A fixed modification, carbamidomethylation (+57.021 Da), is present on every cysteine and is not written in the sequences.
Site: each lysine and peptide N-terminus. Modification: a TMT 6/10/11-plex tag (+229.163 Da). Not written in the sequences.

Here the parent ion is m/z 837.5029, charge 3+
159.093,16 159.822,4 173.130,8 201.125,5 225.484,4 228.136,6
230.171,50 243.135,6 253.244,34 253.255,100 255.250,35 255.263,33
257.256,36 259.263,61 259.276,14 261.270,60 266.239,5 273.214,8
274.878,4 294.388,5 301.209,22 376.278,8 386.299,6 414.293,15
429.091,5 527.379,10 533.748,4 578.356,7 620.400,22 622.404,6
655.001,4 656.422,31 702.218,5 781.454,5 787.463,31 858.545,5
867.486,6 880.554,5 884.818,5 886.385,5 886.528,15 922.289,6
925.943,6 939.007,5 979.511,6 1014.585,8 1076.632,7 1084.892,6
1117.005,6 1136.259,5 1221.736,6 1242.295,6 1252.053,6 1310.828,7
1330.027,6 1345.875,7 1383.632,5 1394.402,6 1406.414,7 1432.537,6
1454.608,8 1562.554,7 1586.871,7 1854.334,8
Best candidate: AILEMVQWLGYKPFK [99%]
Formula: C113[13C]12H195N22[15N]3O26S
Monoisotopic mass: 2509.4739 Da
Backbone bonds with an ion: 10 of 14
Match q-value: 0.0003
Protein: Probable glutamine--tRNA ligase (MGAL_10B092239B, A0A8B6FWA8)
Residues: 333-347
Identified fragments:
ion	m/z
y1	376.278
y3	620.400
y7	1310.828
b1	301.209
b2	414.293
b3	527.379
b4	656.422
b5	787.463
b6	886.528
b7	1014.585
a1	273.214
a2	386.299
int(GYK)	578.356
W immonium	159.093
cleaved tag	230.171

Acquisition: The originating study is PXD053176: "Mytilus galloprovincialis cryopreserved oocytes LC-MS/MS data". The material is from Mytilus galloprovincialis. Experimental condition: material: oocytes; multiplexed conditions: seawater control, DMSO 1.5 M, ethylene glycol 1.5 M, each cryoprotectant with flash freezing or monitored slow freezing; fraction: 8. Cleaved with trypsin. Source instrument: LTQ Orbitrap Elite.